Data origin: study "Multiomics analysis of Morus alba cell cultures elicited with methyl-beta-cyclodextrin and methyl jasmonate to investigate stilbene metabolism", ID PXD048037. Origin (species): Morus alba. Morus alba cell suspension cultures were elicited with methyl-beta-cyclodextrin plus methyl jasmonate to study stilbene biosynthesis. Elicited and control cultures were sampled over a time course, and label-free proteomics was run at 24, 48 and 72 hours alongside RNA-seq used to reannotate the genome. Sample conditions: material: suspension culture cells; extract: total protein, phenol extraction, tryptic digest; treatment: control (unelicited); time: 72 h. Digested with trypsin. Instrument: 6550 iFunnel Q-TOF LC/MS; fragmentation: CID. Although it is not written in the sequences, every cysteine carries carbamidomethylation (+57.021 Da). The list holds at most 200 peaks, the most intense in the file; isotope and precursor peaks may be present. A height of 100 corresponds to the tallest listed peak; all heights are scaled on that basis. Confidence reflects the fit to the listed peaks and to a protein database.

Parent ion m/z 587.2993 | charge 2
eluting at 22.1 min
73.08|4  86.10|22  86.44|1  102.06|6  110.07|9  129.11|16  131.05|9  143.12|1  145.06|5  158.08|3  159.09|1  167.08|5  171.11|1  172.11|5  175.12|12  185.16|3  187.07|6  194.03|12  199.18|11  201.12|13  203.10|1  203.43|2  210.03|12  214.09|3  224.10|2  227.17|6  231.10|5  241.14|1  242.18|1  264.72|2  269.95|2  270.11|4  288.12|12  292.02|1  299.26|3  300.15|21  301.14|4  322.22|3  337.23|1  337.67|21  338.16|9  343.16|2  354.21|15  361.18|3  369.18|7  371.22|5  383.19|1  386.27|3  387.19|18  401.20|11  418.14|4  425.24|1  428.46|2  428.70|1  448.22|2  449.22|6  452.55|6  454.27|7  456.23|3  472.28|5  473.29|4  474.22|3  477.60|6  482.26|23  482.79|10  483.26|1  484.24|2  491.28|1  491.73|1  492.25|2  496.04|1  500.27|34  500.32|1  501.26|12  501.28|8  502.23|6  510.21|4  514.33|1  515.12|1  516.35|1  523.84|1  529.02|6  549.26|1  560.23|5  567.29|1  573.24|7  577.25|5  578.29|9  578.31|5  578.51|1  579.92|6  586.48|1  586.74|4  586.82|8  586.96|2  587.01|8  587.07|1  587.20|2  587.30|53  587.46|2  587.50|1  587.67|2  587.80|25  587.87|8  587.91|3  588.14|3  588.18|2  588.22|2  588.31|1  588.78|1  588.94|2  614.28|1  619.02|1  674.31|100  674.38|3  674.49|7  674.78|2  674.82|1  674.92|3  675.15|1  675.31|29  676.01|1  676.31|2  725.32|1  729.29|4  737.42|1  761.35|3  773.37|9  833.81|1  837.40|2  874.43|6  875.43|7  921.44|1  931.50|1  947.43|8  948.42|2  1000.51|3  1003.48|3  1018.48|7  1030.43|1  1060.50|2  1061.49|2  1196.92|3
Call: IGETVPGSEER
Est. probability: 0.90
Other contenders: -
Precursor error: +14.2 ppm; Intensity explained: 38%; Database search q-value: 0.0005; Protein match: KH domain-containing protein (L484_013579, W9QPS3); Measured neutral mass: 1172.584 Da; Stretches of unproven order: G7-E10
Ions assigned:
immonium L/I	86.10
a2	143.12
b2	171.11
y1	175.12
int. GE	187.07
int. TV	201.12
b3	300.15
y6(2+)	337.67
b4-H2O	383.19
y7(2+)	387.19
b4	401.20
a5	472.28
b5-H2O	482.26
b5	500.27
y9(2+)	502.23
y5-NH3	560.23
y5	577.25
parent-H2O(2+)	578.29
y6	674.31
y7	773.37
y8	874.43
y9	1003.48
y10	1060.50
y10 M+1	1061.49